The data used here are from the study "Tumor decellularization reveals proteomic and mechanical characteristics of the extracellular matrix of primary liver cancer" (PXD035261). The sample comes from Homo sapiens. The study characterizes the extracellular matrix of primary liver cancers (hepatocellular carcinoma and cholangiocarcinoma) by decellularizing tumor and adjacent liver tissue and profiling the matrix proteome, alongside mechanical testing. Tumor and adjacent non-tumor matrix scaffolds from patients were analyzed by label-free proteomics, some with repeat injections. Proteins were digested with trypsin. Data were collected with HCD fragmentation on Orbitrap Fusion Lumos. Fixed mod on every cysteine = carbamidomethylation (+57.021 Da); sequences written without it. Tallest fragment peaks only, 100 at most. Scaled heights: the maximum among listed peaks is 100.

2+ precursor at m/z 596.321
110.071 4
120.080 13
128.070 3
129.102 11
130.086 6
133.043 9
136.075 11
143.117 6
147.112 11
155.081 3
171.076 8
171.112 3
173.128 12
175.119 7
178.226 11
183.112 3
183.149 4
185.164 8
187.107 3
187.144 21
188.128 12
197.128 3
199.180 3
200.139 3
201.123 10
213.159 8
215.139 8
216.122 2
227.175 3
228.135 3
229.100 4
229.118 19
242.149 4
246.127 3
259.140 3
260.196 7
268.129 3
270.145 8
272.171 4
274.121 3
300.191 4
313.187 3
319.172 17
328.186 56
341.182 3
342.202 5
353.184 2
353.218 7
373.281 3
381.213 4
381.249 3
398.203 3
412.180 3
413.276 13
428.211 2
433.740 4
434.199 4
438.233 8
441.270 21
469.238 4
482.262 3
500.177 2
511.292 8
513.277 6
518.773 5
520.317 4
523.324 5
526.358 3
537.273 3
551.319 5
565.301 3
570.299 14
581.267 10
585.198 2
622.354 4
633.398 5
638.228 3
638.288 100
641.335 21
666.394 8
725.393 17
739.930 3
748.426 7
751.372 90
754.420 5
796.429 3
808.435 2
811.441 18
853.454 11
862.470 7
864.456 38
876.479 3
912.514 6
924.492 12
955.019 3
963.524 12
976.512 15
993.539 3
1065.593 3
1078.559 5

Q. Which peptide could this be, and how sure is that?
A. LDVILGFDGSR (0.99)

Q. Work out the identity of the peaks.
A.
mz,ion
120.080,Imm-F
143.117,internal LG-CO
171.112,internal LG
175.119,y1
185.164,internal VI-CO
199.180,internal IL-CO
201.123,a2
213.159,internal VI
227.175,internal IL
229.118,b2
300.191,a3
319.172,y3
328.186,b3
413.276,a4
434.199,y4
441.270,b4
482.262,y9 2+
581.267,y5
638.288,y6
751.372,y7
864.456,y8
963.524,y9
1078.559,y10

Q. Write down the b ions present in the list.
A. b2, b3 and b4.

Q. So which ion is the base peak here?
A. The m/z 638.288 peak is y6, meaning the last 6 residues (GFDGSR), charge 1+.